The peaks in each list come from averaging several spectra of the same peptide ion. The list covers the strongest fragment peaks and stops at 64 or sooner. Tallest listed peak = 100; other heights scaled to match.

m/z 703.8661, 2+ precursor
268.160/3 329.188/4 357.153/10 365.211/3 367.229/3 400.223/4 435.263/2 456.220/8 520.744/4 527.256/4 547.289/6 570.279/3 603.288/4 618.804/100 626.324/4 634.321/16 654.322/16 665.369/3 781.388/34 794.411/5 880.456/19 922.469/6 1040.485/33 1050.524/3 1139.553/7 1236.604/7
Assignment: VAPVC[Carbamidomethyl]VFSFAGPR [0.99]
Elemental formula: C65H99N17O16S
Monoisotopic mass: 1405.7176 Da
Assignments:
618.80 → y11^2
781.39 → y7
1040.49 → y9
880.46 → y8
654.32 → y12^2
634.32 → y6
357.15 → int(PVC[Carbamidomethyl])
456.22 → int(PVC[Carbamidomethyl]V)
1236.60 → y11
1139.55 → y10
547.29 → y5
626.32 → b6
603.29 → int(PVC[Carbamidomethyl]VF)
527.26 → b5
520.74 → y9^2
329.19 → y3
400.22 → y4
268.16 → b3
367.23 → b4
570.28 → y10^2

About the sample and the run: Biological source: Zea mays. The technique used to fragment the peptides was CID.